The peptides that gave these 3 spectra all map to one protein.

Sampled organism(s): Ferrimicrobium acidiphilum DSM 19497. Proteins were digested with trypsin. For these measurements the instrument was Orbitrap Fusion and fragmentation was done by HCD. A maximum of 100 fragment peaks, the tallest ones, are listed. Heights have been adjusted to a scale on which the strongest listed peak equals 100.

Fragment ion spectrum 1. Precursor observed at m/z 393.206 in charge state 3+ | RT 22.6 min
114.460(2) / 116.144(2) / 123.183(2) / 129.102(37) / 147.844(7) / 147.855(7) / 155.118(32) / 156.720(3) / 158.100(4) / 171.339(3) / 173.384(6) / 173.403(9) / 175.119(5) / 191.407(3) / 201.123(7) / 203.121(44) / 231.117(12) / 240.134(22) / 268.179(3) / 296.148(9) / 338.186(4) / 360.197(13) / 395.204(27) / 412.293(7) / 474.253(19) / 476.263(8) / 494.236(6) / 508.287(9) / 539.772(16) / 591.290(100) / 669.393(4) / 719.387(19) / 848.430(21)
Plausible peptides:
1. VMVEKPFGRD, 0.99
Labelled peaks: y4 494.236, y5 591.290, y5++ 296.148, y6 719.387, y6++ 360.197, y7 848.430, y8++ 474.253, y9++ 539.772, b2 231.117, a2 203.121

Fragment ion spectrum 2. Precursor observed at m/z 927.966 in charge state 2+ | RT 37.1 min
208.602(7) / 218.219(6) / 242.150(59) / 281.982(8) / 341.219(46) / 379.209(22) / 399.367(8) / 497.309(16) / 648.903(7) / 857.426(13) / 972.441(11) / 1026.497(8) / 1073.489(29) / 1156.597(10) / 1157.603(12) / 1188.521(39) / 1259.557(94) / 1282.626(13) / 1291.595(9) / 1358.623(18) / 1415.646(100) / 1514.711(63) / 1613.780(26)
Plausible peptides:
1. LQVVGVADTDYSIDGFR, 0.99
Labelled peaks: y3 379.209, y8 972.441, y9 1073.489, y10 1188.521, y11 1259.557, y12 1358.623, y13 1415.646, y14 1514.711, y15 1613.780, b2 242.150, b3 341.219, b5 497.309

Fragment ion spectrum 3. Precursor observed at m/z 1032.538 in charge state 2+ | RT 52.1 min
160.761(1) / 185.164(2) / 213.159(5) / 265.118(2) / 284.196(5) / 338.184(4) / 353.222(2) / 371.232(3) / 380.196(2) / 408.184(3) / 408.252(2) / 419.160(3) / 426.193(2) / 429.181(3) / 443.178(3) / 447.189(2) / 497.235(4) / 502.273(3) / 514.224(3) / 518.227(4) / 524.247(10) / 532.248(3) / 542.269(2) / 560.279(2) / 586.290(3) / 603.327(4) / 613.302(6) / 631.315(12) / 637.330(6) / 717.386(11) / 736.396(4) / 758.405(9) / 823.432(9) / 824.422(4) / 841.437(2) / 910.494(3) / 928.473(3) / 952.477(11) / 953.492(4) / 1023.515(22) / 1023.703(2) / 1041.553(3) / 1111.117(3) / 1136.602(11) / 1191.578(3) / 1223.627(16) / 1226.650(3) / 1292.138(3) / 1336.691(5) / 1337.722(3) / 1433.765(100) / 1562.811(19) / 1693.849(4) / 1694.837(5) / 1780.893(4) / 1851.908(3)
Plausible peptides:
1. VLASMEPLSLAESVLGQ(deam)YR, 0.98
Labelled peaks: y2 338.184, y4 524.247, y5 637.330, y6 736.396, y7 823.432, y8 952.477, y9 1023.515, y10 1136.602, y11 1223.627, y12 1336.691, y13 1433.765, y13++ 717.386, y14 1562.811, y15 1693.849, y16 1780.893, y17 1851.908, b2 213.159, b3 284.196, b4 371.232, b5 502.273, b6 631.315, b8 841.437, b9 928.473, b10 1041.553, y10-NH3++ 560.279, b4-H2O 353.222, b6-H2O 613.302, a2 185.164, int(ASME) 419.160

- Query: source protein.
  Glucose-6-phosphate 1-dehydrogenase (zwf1, A0A0D8FXE6).

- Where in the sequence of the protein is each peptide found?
  LQVVGVADTDYSIDGFR (36-52), VMVEKPFGRD (132-141), VLASMEPLSLAESVLGQYR (256-274).

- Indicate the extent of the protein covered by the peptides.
  Coverage = 46/455 residues = 10%.